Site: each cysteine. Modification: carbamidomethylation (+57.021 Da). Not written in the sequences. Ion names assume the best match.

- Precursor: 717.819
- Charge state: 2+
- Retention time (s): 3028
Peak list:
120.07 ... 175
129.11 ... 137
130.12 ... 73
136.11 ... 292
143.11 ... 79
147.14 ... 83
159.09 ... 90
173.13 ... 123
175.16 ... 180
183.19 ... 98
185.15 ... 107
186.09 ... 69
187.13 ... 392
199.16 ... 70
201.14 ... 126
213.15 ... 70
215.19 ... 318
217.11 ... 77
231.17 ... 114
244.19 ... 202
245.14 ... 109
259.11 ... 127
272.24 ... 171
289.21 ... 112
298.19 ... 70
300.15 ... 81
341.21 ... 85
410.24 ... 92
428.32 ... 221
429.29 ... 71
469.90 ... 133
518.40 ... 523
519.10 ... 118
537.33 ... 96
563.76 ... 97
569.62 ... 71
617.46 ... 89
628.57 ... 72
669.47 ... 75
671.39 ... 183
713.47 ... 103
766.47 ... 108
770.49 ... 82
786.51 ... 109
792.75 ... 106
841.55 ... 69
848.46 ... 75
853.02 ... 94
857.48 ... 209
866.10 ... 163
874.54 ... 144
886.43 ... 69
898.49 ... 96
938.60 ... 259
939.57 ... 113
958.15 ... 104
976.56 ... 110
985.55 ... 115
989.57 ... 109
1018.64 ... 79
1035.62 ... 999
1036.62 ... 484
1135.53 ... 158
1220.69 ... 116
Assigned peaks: 175.16 is y1 +R, 289.21 is y2 +N, 766.47 is y6, 976.56 is y8 +PL, 537.33 is y9^2 +P, 669.47 is b6, 1018.64 is b9 +FSD, 886.43 is b8-NH3, 120.07 is immonium F
Best match: (+42.01)-M(+15.99)DGPPLFSDQNR
How sure: fair
Measured neutral mass: 1433.623 Da

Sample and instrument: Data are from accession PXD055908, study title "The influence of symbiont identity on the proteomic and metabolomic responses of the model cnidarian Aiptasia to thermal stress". Sample: Exaiptasia diaphana. Experimental condition: material: host tissue fraction (symbionts removed). The digest was prepared with trypsin. Peptides were fragmented with HCD and the spectra were recorded on Orbitrap Fusion Lumos. Low-resolution MS/MS; allow 0.5 m/z on fragment masses.